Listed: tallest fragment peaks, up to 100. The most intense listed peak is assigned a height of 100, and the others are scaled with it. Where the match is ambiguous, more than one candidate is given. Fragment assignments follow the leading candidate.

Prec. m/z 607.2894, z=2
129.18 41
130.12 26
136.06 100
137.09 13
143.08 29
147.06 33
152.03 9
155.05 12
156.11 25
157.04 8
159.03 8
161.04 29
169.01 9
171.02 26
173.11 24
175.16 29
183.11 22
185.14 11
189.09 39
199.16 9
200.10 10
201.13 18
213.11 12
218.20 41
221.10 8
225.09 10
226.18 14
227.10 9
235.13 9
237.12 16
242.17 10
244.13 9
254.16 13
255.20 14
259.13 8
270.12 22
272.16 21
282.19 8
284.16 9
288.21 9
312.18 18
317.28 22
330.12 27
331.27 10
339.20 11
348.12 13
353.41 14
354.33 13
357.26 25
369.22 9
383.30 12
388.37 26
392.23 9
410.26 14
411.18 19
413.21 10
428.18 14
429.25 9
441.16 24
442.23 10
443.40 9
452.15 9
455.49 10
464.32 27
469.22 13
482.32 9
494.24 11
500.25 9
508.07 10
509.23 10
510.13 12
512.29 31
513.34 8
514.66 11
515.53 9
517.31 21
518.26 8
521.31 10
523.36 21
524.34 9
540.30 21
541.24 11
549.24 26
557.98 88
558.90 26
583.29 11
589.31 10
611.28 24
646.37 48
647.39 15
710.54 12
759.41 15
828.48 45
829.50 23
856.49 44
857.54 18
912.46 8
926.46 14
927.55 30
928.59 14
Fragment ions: 147.06: y1 +K; 218.20: y2 +A; 317.28: y3 +V; 388.37: y4 +A; 517.31: y5 +E; 646.37: y6 +E; 759.41: y7 +I; 926.46: y8 +S(+79.97); 189.09: b2 +ST; 288.21: b3 +V; 129.18: y1-H2O; 201.13: y2-NH3; 500.25: y5-NH3; 828.48: y8-H3PO4; 927.55: y9-H3PO4; 171.02: b2-H2O; 270.12: b3-H2O; 357.26: b4-H3PO4; 161.04: a2; 557.98: precursor-H3PO4^2; 518.26: y5 M+1; 647.39: y6 M+1; 829.50: y8-H3PO4 M+1; 928.59: y9-H3PO4 M+1
Leading candidate: STVS(+79.97)IEEAVAK (99%)
Chemical formula: C48H85N12O22P | Theoretical neutral mass: 1212.5639 Da | Mass error: +0.3 ppm | Matched intensity: 36% | Cleavages seen: 9 of 10 | From protein: Microtubule-associated protein 2 (Map2, P20357) | Species: Mus musculus | Observed mass: 1212.564 Da

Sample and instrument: The origin of the sample is Mus musculus. The mass spectrometer was Orbitrap Fusion Lumos. Fragment masses are of low resolution, good to about 0.5 m/z.